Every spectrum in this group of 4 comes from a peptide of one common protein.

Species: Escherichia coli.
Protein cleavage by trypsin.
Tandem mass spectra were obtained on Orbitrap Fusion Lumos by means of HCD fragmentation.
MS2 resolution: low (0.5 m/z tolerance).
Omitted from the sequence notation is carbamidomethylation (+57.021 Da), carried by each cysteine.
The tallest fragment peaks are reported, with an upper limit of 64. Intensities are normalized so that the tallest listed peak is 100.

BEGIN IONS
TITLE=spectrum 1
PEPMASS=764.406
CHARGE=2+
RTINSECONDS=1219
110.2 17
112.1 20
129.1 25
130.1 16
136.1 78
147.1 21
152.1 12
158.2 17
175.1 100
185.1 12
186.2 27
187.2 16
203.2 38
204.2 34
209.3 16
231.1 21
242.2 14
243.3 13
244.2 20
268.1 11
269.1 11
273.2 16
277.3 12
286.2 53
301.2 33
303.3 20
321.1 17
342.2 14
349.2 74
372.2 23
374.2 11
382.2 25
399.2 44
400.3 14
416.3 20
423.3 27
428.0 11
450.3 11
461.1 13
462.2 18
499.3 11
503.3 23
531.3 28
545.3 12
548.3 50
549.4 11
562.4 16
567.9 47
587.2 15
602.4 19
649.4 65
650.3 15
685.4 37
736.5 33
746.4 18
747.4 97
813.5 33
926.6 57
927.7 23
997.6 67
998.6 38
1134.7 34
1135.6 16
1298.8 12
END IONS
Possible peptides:
- MVYHALQHPLYR, 90%
Fragment annotation:
  110.2 imm. H
  136.1 imm. Y
  158.2 y1-NH3
  175.1 y1
  203.2 a2
  231.1 b2
  321.1 y2-NH3
  499.3 y8^2
  503.3 a4
  531.3 b4
  548.3 y4
  549.4 y4+i
  567.9 y9^2
  602.4 b5
  649.4 y10^2
  685.4 y5
  813.5 y6
  926.6 y7
  927.7 y7+i
  997.6 y8
  998.6 y8+i
  1134.7 y9
  1135.6 y9+i

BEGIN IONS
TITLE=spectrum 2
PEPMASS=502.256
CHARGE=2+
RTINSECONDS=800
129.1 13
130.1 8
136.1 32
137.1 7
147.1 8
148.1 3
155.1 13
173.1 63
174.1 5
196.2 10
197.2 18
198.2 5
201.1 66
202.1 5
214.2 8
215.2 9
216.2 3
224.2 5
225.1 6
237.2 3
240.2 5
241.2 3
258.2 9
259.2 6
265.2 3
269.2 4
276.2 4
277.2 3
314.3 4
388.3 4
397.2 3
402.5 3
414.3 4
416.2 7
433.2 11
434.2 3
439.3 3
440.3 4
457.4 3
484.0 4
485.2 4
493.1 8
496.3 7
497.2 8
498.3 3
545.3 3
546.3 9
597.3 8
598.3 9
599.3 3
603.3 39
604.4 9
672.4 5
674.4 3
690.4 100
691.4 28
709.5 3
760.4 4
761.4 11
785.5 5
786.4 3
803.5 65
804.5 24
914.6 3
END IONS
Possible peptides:
- AELSGIREE, 99%
Fragment annotation:
  148.1 y1
  173.1 a2
  201.1 b2
  277.2 y2
  314.3 b3
  416.2 y3-NH3
  433.2 y3
  434.2 y3+i
  440.3 b5-H2O
  493.1 parent-H2O^2
  546.3 y4
  603.3 y5
  604.4 y5+i
  672.4 y6-H2O
  690.4 y6
  691.4 y6+i
  709.5 b7-H2O
  785.5 y7-H2O
  803.5 y7
  804.5 y7+i
  914.6 y8-H2O

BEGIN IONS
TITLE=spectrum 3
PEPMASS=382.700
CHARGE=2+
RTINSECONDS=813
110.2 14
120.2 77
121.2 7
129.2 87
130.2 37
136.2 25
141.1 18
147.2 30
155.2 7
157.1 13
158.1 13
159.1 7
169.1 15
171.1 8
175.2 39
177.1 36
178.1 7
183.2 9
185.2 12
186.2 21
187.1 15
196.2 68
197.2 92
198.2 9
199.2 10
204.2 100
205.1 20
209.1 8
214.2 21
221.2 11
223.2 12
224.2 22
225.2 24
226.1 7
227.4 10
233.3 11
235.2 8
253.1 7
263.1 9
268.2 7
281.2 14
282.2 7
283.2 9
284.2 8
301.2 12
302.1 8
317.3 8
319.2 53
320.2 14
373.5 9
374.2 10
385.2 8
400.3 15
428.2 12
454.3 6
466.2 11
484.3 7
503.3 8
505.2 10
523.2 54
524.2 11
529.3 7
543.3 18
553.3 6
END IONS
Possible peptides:
- QLGFDGK, 99%
Fragment annotation:
  120.2 imm. F
  129.2 y1-H2O
  147.2 y1
  186.2 y2-H2O
  204.2 y2
  214.2 a2
  224.2 b2-H2O
  225.2 b2-NH3
  281.2 b3-H2O
  319.2 y3
  428.2 b4-H2O
  466.2 y4
  523.2 y5
  524.2 y5+i
  543.3 b5-H2O

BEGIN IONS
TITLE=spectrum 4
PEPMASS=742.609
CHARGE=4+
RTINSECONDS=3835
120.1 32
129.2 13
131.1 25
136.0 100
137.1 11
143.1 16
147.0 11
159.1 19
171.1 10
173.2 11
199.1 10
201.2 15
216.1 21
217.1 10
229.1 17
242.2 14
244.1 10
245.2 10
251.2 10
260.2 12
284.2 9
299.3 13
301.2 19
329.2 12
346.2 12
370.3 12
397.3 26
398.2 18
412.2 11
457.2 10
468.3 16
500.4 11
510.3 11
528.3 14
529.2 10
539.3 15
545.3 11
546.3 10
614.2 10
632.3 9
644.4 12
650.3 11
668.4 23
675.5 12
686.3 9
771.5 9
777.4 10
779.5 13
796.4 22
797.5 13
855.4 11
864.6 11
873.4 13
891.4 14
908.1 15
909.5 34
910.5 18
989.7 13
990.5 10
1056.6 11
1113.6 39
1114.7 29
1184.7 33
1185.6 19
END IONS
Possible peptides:
- SAGIQAFDTVYSDANNEAGFLQEAAHIK, 99%
Fragment annotation:
  120.1 imm. F
  131.1 a2
  136.0 imm. Y
  147.0 y1
  159.1 b2
  216.1 b3
  260.2 y2
  301.2 a4
  329.2 b4
  397.3 y3
  457.2 b5
  468.3 y4
  528.3 b6
  539.3 y5
  668.4 y6
  675.5 b7
  771.5 y14^2
  796.4 y7
  797.5 y7+i
  864.6 y16^2
  873.4 b9-H2O
  891.4 b9
  908.1 y17^2
  909.5 y8
  910.5 y8+i
  989.7 y18^2
  1056.6 y9
  1113.6 y10
  1114.7 y10+i
  1184.7 y11
  1185.6 y11+i

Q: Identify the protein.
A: Citrate lyase subunit beta (citE, P0A9I1).

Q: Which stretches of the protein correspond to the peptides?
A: MVYHALQHPLYR (58-69), SAGIQAFDTVYSDANNEAGFLQEAAHIK (195-222), QLGFDGK (223-229), AELSGIREE (294-302).

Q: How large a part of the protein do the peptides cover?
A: The covered part amounts to 56 of 302 residues (19%).